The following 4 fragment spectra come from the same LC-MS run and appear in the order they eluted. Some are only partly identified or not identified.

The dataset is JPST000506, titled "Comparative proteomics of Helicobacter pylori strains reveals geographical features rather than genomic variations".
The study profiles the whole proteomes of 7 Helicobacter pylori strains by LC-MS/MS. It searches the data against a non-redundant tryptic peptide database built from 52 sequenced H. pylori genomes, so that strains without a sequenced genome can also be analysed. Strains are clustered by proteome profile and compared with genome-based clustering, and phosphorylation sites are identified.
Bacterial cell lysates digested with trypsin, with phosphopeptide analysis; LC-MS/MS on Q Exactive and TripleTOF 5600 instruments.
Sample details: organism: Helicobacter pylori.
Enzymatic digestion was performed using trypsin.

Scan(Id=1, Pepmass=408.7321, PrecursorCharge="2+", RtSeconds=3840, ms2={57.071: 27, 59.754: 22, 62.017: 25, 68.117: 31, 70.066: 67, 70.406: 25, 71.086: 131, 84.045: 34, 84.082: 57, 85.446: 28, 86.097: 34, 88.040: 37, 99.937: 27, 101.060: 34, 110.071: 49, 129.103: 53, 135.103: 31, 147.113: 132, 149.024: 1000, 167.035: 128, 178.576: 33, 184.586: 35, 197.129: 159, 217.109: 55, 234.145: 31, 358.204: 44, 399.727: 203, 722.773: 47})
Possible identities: not identified

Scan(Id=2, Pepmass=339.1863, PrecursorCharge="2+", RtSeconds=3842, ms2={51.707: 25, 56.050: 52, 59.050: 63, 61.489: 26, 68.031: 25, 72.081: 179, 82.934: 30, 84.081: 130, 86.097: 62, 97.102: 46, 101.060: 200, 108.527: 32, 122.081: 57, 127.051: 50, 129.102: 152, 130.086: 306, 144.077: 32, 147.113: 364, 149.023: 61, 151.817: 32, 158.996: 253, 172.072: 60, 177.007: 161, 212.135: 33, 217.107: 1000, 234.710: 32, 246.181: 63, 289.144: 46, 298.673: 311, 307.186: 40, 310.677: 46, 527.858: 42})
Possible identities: unknown

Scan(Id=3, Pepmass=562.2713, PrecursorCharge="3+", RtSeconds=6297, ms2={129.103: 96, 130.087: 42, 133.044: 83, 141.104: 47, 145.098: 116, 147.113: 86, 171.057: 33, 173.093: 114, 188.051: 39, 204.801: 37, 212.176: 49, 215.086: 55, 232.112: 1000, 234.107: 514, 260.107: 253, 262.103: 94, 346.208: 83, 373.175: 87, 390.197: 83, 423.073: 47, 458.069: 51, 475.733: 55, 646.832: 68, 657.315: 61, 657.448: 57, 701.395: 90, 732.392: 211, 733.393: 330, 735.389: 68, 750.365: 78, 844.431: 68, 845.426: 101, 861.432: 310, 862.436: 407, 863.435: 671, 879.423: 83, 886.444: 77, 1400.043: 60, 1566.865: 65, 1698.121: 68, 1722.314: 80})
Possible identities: none found

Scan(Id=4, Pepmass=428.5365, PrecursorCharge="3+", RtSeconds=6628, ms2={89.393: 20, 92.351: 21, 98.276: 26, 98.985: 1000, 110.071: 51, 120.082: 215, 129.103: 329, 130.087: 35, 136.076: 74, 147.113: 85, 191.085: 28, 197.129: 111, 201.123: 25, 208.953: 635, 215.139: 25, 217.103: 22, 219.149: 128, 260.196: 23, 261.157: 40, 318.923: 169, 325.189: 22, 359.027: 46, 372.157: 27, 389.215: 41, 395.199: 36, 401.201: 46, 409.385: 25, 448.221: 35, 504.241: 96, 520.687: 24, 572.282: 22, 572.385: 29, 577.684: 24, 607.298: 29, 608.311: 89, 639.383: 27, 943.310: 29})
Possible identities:
#1 ETQGIFNEM(+15.99)AK (0.60)
Fragment matches: 120.082 immonium F, 129.103 y1-H2O, 130.087 y1-NH3, 147.113 y1, 201.123 y2-NH3